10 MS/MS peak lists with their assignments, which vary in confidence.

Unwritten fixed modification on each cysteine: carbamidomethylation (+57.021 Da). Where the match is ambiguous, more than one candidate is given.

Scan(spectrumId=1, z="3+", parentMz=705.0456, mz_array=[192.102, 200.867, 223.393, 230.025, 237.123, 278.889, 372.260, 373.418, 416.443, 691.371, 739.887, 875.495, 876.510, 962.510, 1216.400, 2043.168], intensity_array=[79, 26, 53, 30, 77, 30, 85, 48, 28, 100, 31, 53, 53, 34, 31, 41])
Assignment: YTYENILDIIAIGFDPKK (confidence 0.60)
Annotated peaks:
| m/z | ion |
|---|---|
| 691.37 | y6 |
| 372.26 | y3 |
| 237.12 | a2 |
| 875.50 | y8 |

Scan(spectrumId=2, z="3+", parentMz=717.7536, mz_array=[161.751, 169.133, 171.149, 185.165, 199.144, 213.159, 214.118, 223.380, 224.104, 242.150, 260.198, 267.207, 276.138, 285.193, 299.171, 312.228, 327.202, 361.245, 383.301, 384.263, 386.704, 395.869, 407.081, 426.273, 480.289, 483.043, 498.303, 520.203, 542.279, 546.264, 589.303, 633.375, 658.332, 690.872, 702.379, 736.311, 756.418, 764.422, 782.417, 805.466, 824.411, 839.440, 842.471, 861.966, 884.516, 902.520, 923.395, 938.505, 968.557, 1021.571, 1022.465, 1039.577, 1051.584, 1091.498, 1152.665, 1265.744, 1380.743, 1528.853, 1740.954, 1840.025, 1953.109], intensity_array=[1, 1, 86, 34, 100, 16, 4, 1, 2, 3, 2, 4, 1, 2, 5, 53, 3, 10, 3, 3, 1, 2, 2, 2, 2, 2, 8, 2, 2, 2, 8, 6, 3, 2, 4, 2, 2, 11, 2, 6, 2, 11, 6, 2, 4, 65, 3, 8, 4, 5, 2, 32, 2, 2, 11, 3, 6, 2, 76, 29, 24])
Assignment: VVLVGGVFDLIHPGHIHTLK (confidence 0.99)
Molecular formula: C102H163N27O24; Intensity explained: 84%; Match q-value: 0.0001
Annotated peaks:
| m/z | ion |
|---|---|
| 199.14 | b2 |
| 171.15 | a2 |
| 1740.95 | y16 |
| 902.52 | y8 |
| 312.23 | b3 |
| 185.17 | internal VL-CO |
| 1039.58 | y9 |
| 1840.03 | y17 |
| 1953.11 | y18 |
| 213.16 | internal VL |
| 1152.67 | y10 |
| 764.42 | y13++ |
| 361.25 | y3 |
| 498.30 | y4 |
| 805.47 | y7 |
| 842.47 | y15++ |
| 633.38 | y11++ |
| 1021.57 | y9-H2O |
| 884.52 | y8-H2O |
| 214.12 | internal VGG |
| 1265.74 | y11 |
| 327.20 | internal LVGG |
| 480.29 | y4-H2O |
| 260.20 | y2 |

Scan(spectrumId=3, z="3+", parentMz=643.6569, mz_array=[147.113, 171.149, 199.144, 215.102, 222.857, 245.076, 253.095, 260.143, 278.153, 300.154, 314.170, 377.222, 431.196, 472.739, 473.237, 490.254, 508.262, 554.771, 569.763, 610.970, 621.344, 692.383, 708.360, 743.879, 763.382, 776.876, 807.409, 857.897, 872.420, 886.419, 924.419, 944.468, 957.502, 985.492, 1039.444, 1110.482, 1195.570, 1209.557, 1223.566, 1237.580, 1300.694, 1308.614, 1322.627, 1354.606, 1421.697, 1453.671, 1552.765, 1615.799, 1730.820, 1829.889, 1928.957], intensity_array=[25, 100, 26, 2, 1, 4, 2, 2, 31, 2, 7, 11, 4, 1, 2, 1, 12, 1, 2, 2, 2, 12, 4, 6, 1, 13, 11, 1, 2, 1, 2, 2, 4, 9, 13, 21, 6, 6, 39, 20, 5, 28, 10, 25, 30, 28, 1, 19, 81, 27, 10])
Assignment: VVDEADRSLHDALMVMK (confidence 0.99)
Molecular formula: C81H137N23O27S2; Intensity explained: 76%; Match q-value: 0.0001
Annotated peaks:
| m/z | ion |
|---|---|
| 171.15 | a2 |
| 1730.82 | y15 |
| 278.15 | y2 |
| 1421.70 | b13 |
| 1308.61 | b12 |
| 1829.89 | y16 |
| 199.14 | b2 |
| 147.11 | y1 |
| 1237.58 | b11 |
| 1615.80 | y14 |
| 776.88 | b14++ |
| 692.38 | y6 |
| 508.26 | y4 |
| 377.22 | y3 |
| 807.41 | y7 |
| 1928.96 | prec |
| 985.49 | b9 |
| 314.17 | b3 |
| 743.88 | y13++ |
| 1300.69 | y11 |
| 957.50 | a9 |
| 431.20 | internal DALM |
| 245.08 | internal DE |
| 708.36 | y12++ |
| 944.47 | y8 |
| 621.34 | y5 |
| 253.10 | internal HD |
| 473.24 | y8++ iso1 |
| 260.14 | y2-H2O |
| 215.10 | internal VD |
| 300.15 | internal DAL |
| 472.74 | y8++ |
| 490.25 | y4-H2O |

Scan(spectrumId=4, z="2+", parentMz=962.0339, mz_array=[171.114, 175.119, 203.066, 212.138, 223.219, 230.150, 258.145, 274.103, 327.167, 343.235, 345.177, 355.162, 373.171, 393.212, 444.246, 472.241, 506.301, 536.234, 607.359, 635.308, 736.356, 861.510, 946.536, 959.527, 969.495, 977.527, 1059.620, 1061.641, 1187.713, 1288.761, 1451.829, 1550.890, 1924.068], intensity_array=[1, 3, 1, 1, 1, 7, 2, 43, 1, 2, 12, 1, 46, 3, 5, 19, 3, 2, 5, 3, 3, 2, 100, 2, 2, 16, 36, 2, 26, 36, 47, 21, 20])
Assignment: SDAVVYTKIPIEIGVYR (confidence 0.99)
Molecular formula: C89H143N21O26; Intensity explained: 93%; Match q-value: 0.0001
Annotated peaks:
| m/z | ion |
|---|---|
| 946.54 | y8 |
| 1451.83 | y12 |
| 373.17 | b4 |
| 274.10 | b3 |
| 1288.76 | y11 |
| 1059.62 | y9 |
| 1187.71 | y10 |
| 1550.89 | y13 |
| 472.24 | b5 |
| 977.53 | b9 |
| 345.18 | a4 |
| 230.15 | internal TK |
| 607.36 | y5 |
| 444.25 | a5 |
| 635.31 | b6 |
| 736.36 | b7 |
| 175.12 | y1 |
| 506.30 | internal YTKI |
| 393.21 | internal YTK |
| 959.53 | b9-H2O |
| 343.24 | internal TKI |
| 203.07 | b2 |
| 212.14 | internal TK-H2O |
| 171.11 | internal AV |
| 355.16 | b4-H2O |

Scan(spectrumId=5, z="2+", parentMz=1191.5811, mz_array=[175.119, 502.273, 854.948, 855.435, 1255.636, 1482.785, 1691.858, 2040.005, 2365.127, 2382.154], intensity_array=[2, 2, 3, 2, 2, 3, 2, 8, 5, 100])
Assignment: INDAMEPEARPTVPVMENNVR (confidence 0.90)
Molecular formula: C99H164N30O34S2; Intensity explained: 94%; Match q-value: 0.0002
Annotated peaks:
| m/z | ion |
|---|---|
| 2382.15 | prec |
| 2040.01 | y18 |
| 1482.79 | y13 |
| 854.95 | y15++ |
| 1255.64 | y11 |
| 1691.86 | y15-NH3 |
| 502.27 | y4 |
| 175.12 | y1 |

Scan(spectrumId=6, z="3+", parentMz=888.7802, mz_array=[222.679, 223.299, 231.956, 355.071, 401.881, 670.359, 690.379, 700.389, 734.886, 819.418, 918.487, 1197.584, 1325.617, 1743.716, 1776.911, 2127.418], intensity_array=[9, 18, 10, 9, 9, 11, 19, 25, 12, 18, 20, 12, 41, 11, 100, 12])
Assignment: RGFGGPKPVEEGKEYDVEVTEVSR (confidence 0.90)
Molecular formula: C116H182N32O40; Intensity explained: 43%; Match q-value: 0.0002
Annotated peaks:
| m/z | ion |
|---|---|
| 1325.62 | y11 |
| 700.39 | b7 |
| 918.49 | y8 |
| 690.38 | y6 |
| 819.42 | y7 |
| 734.89 | b14++ |
| 670.36 | b13++ |

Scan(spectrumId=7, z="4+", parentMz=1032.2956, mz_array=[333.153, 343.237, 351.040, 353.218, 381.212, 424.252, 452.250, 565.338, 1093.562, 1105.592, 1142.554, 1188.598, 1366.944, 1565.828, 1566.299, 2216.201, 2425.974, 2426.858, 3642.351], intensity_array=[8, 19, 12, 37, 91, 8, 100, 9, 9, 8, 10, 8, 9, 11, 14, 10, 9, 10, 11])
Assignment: [-17.0265]-QGVLALTFANPVDYDKILEDDRLSIVGLNDMQAGKPVK (confidence 0.60)
Annotated peaks:
| m/z | ion |
|---|---|
| 452.25 | b5 |
| 381.21 | b4 |
| 353.22 | a4 |
| 343.24 | y3 |
| 1142.55 | b21-NH3++ |
| 565.34 | b6 |
| 1093.56 | b20++ |

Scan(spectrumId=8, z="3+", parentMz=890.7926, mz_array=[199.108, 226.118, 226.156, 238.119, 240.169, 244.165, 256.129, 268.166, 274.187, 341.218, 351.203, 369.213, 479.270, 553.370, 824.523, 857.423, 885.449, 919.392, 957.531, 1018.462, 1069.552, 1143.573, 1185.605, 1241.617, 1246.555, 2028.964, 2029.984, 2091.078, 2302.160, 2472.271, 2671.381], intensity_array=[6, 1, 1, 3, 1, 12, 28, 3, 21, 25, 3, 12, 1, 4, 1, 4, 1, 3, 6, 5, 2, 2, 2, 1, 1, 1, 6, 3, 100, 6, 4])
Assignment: TPGIPDELFERTEEVPITKEDVR (confidence 0.60)
Annotated peaks:
| m/z | ion |
|---|---|
| 2302.16 | y19 |
| 256.13 | b3 |
| 341.22 | a4 |
| 274.19 | y2 |
| 369.21 | b4 |
| 2472.27 | y21 |
| 199.11 | b2 |
| 957.53 | y8 |
| 857.42 | b15++ |
| 351.20 | b4-H2O |
| 268.17 | internal PGI |
| 238.12 | b3-H2O |
| 479.27 | y8++ |

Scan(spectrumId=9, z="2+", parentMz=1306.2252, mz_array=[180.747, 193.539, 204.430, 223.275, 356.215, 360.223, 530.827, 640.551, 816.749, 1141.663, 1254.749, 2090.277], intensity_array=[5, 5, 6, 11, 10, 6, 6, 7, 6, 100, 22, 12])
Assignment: LLEIFGDDNVQIIPGISSIQVAAAK (confidence 0.60)
Annotated peaks:
| m/z | ion |
|---|---|
| 1141.66 | y12 |
| 1254.75 | y13 |
| 356.22 | b3 |
| 360.22 | y4 |

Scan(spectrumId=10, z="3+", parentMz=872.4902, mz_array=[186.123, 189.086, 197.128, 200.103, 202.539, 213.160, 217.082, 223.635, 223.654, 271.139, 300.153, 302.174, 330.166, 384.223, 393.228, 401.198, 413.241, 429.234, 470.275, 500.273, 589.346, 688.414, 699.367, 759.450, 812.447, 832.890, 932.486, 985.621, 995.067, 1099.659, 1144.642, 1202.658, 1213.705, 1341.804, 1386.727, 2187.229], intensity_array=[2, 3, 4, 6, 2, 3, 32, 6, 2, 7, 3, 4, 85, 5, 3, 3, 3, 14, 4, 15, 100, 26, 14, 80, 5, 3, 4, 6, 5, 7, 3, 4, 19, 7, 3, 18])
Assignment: TDLVAQAILDAYKNNIIAVPVFAR (confidence 0.99)
Molecular formula: C120H195N31O34; Intensity explained: 93%; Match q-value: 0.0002
Annotated peaks:
| m/z | ion |
|---|---|
| 589.35 | y5 |
| 330.17 | b3 |
| 759.45 | y7 |
| 217.08 | b2 |
| 688.41 | y6 |
| 1213.71 | y11 |
| 2187.23 | y20 |
| 500.27 | b5 |
| 699.37 | b7 |
| 429.23 | b4 |
| 1341.80 | y12 |
| 1099.66 | y10 |
| 271.14 | internal AQA |
| 200.10 | internal AQ |
| 985.62 | y9 |
| 384.22 | internal AQAI |
| 812.45 | b8 |
| 470.28 | internal KNNI |
| 197.13 | internal VP |
| 302.17 | a3 |
| 300.15 | internal LDA |
| 189.09 | a2 |
| 393.23 | y3 |
| 213.16 | internal LV |
| 413.24 | internal AILD |

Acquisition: Species sampled: Nitrososphaera viennensis EN76. The study examines how the soil ammonia-oxidizing archaeon Nitrososphaera viennensis responds to copper limitation induced by the chelator TETA. Transcriptomics compared copper-limited and copper-replete cultures. Proteomics covered only two copper-limited cultures harvested on day 13, with no control proteomes. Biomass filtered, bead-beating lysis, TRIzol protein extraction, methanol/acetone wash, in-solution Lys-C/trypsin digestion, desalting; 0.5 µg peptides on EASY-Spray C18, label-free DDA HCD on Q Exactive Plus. Protease: trypsin. MS/MS acquired on Q Exactive Plus. Note that fragments of known charge are reported as if singly charged.